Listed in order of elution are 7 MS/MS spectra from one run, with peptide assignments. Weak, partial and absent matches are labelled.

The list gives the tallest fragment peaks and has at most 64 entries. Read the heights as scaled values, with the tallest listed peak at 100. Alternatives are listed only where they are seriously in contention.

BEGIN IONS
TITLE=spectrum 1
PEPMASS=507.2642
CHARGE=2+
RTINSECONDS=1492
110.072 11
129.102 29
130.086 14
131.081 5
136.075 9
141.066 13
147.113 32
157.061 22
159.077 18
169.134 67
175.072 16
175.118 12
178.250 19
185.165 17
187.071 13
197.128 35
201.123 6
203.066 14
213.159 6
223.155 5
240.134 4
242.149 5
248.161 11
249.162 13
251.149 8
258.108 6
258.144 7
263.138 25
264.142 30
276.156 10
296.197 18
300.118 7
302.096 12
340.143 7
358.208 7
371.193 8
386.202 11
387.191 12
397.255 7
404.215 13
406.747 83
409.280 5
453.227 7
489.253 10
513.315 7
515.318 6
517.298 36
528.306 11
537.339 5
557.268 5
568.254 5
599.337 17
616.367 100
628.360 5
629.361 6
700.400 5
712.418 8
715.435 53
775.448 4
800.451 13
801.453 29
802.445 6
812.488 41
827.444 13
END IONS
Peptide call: GEDLAMHIK
Match probability: 80%
Other contenders: something unlisted [20%]
Observed mass: 1012.514 Da
Marked peaks:
imm H	110.072
y1-H2O	129.102
y1-NH3	130.086
y1	147.113
a2	159.077
b2	187.071
b3	302.096
y3	397.255
y5	599.337
y6	712.418
y7	827.444

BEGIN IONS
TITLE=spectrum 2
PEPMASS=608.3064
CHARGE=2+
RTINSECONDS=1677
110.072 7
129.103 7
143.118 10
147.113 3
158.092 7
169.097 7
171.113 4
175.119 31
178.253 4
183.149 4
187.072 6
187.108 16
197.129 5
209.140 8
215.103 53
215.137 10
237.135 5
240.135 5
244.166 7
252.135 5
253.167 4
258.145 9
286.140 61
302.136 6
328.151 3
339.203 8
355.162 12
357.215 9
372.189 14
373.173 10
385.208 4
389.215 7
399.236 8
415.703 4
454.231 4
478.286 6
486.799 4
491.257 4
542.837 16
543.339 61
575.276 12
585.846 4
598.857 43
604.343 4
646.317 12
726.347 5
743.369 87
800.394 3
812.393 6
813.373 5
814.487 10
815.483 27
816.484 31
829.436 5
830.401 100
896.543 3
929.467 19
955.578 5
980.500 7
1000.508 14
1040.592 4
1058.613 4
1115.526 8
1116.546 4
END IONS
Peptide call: VDAVSPAGEVDR isolated at M+1
Match probability: 99%
Elemental formula: C50H83N15O20
Share of listed intensity explained: 61%
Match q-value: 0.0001
Observed mass: 1214.598 Da (M+1 peak)
Marked peaks:
int(AV-CO)	143.118
y1-NH3	158.092
int(PA)	169.097
int(AV)	171.113
y1	175.119
int(DA)	187.072
a2	187.108
b2	215.103
a3	258.145
b3	286.140
int(PAGE)	355.162
a4	357.215
y7²⁺	372.189
int(DAVS)	373.173
b4	385.208
y3	389.215
y8²⁺	415.703
b5-H2O	454.231
y5	575.276
y6	646.317
y7-NH3	726.347
y7	743.369
y8-H2O	812.393
y8-NH3	813.373
y8	830.401
y9	929.467
y10	1000.508
y11	1115.526

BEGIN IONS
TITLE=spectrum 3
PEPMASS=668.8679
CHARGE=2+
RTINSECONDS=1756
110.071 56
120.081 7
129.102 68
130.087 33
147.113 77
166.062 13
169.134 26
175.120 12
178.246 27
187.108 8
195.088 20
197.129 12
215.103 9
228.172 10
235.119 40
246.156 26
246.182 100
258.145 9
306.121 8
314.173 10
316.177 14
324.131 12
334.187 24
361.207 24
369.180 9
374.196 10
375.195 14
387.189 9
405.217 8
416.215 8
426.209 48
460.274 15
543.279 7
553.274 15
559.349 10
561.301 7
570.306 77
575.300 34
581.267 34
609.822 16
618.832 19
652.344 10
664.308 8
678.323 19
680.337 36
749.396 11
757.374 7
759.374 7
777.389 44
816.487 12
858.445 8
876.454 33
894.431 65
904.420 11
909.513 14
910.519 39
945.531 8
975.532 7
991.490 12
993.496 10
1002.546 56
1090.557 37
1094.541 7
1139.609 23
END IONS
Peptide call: VPHGESGIVVDVK isolated at M+1
Match probability: 99%
Elemental formula: C59H98N16O19
Share of listed intensity explained: 66%
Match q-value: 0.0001
Observed mass: 1335.721 Da (M+1 peak)
Marked peaks:
imm H	110.071
y1-H2O	129.102
y1-NH3	130.087
y1	147.113
a2	169.134
int(VD-CO)	187.108
int(HG)	195.088
b2	197.129
int(VD)	215.103
y2-H2O	228.172
int(PH)	235.119
y2	246.182
int(SGI)	258.145
int(HGE-H2O)	306.121
int(VVD)	314.173
b3-H2O	316.177
int(HGE)	324.131
b3	334.187
y3	361.207
int(ESGI)	387.189
y4	460.274
y5	559.349
y11-H2O²⁺	561.301
y11²⁺	570.306
y12-H2O²⁺	609.822
y12²⁺	618.832
b7	664.308
a8	749.396
b8-H2O	759.374
b8	777.389
y8	816.487
b9-H2O	858.445
b9	876.454
y9	945.531
b10	975.532
y10	1002.546
b11	1090.557
y11	1139.609

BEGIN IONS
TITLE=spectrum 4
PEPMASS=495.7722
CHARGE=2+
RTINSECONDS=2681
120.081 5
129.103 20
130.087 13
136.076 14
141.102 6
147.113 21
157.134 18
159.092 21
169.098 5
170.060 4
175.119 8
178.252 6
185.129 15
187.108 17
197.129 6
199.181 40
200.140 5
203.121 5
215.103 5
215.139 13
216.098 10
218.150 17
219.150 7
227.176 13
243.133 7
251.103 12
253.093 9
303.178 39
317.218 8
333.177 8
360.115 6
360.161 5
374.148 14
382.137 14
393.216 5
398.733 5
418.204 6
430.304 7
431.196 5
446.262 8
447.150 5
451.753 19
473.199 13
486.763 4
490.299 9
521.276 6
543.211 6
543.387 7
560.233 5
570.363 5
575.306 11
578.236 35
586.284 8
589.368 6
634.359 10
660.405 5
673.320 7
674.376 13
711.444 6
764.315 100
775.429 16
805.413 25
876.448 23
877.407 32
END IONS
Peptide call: IAMVEIADK isolated at M+1
Match probability: 95%
Elemental formula: C43H76N10O14S
Share of listed intensity explained: 22%
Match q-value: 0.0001
Observed mass: 989.530 Da (M+1 peak)
Marked peaks:
y1-H2O	129.103
y1-NH3	130.087
y1	147.113
a2	157.134
b2	185.129
y3	333.177
y4	446.262
precursor-NH3²⁺	486.763
y5	575.306
y6	674.376
y7	805.413
y8	876.448

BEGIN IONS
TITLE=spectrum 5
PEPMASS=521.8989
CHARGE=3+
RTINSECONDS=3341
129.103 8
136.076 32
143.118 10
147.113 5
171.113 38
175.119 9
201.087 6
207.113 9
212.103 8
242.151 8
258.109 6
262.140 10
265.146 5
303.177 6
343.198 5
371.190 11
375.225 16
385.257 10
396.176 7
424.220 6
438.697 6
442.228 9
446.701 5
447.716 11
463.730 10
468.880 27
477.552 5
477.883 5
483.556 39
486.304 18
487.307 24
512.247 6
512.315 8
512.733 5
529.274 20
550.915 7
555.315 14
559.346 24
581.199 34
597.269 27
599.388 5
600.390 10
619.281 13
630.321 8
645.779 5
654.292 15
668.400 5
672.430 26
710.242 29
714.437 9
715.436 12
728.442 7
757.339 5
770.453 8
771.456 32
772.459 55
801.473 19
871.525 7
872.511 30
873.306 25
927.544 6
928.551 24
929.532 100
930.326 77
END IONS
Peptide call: DPNPELMVTPEQR + a calcium ion in place of two protons (+37.947 Da) (site open)
Match probability: 40%
Other contenders: something unlisted [60%]
Observed mass: 1562.675 Da
Marked peaks:
y1	175.119
y2	303.177
y12³⁺	483.556
y4-NH3	512.247
y4	529.274
y10²⁺	619.281
y5	630.321

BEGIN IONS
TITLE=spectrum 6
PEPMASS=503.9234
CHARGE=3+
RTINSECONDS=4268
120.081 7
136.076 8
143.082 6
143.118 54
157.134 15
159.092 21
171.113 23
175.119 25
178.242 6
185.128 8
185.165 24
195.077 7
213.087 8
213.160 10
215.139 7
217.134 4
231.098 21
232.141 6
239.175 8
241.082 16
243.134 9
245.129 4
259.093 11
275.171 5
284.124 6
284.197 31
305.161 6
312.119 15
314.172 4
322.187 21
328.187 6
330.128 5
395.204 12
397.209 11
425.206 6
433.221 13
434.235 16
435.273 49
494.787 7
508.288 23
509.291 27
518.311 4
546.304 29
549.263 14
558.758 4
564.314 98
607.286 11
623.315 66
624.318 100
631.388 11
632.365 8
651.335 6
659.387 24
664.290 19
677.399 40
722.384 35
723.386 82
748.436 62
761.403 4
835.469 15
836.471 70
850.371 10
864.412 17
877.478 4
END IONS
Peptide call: RFEILWDDGTTR isolated at M+1
Match probability: 90%
Elemental formula: C67H101N19O21
Share of listed intensity explained: 14%
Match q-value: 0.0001
Observed mass: 1508.748 Da (M+1 peak)
Marked peaks:
imm F	120.081
imm W	159.092
y1	175.119
b3	433.221
y4	434.235
a4	518.311
b4	546.304
y5	549.263
b5	659.387
y6	664.290
y7	850.371

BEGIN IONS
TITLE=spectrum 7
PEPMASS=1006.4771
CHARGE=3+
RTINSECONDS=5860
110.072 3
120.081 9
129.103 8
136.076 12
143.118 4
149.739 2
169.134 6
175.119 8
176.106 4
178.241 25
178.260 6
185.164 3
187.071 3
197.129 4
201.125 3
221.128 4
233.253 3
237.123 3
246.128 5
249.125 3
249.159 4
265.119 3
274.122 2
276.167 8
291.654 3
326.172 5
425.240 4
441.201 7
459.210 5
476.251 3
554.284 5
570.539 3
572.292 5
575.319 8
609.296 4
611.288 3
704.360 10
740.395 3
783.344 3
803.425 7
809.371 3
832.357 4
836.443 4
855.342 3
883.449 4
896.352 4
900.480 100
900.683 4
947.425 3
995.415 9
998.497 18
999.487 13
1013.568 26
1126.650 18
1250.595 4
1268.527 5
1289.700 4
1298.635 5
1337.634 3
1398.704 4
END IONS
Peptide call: YKDGEN[+0.9840]GMVC[+57.0215]IGDGETYIIPVEVAETR isolated at M+1
Match probability: 90%
Elemental formula: C129H202N32O47S2
Share of listed intensity explained: 59%
Observed mass: 3016.409 Da (M+1 peak)
Marked peaks:
imm Y	136.076
int(PV-CO)	169.134
y1	175.119
int(GE)	187.071
int(PV)	197.129
int(TY-CO)	237.123
int(C[+57.0215]I-CO)	246.128
int(TY)	265.119
int(C[+57.0215]I)	274.122
y2	276.167
int(PVE)	326.172
int(PVEV)	425.240
y4	476.251
y5	575.319
y6	704.360
y7	803.425
b16-H2O²⁺	855.342
y8-NH3	883.449
b8	896.352
y8	900.480
b9	995.415
y9	1013.568
y10	1126.650
b11	1268.527
y11	1289.700

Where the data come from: This sample is of Moorella thermoacetica ATCC 39073 origin. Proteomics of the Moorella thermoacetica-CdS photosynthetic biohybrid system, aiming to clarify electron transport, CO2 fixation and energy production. The sample: strain: ATCC 39073. The peptides come from proteins digested with trypsin. Measured on Orbitrap Fusion Lumos (HCD).